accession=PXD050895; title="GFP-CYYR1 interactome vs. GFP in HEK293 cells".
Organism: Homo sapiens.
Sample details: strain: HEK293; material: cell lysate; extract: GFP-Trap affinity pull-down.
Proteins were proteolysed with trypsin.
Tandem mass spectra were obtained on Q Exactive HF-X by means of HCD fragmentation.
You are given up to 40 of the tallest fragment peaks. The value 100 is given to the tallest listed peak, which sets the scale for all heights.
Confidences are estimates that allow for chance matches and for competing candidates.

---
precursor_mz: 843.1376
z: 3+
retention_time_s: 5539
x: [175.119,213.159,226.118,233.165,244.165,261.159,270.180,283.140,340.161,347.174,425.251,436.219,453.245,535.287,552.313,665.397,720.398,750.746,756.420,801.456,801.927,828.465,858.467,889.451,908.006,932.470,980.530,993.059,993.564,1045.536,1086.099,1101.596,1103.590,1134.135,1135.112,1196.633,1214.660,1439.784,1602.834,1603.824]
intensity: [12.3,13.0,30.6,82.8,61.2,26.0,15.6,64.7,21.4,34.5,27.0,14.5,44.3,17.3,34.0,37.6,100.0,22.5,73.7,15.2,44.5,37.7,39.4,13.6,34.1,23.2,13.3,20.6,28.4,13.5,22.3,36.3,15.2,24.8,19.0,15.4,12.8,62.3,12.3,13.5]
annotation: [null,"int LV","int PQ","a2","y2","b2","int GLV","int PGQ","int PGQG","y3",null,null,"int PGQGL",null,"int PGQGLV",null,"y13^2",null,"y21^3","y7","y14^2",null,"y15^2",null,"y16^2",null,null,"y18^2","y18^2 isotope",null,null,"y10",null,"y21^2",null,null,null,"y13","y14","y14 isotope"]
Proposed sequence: FLPGQGLVLYPQIGDKLDIICPK
Match confidence: very strong
PTMs: none | Formula: C119H191N27O31S | Calculated mass: 2526.3920 Da | Precursor mass error: -0.4 ppm | Bond coverage: 10 of 22 | Protein: Ephrin-B2 (EFNB2, P52799) | Precursor neutral mass: 2526.391 Da | Order taken from the database: F1-L2, P3-Q5, G6-L7, P11-I13, G14-K16, L17-I20, P22-K23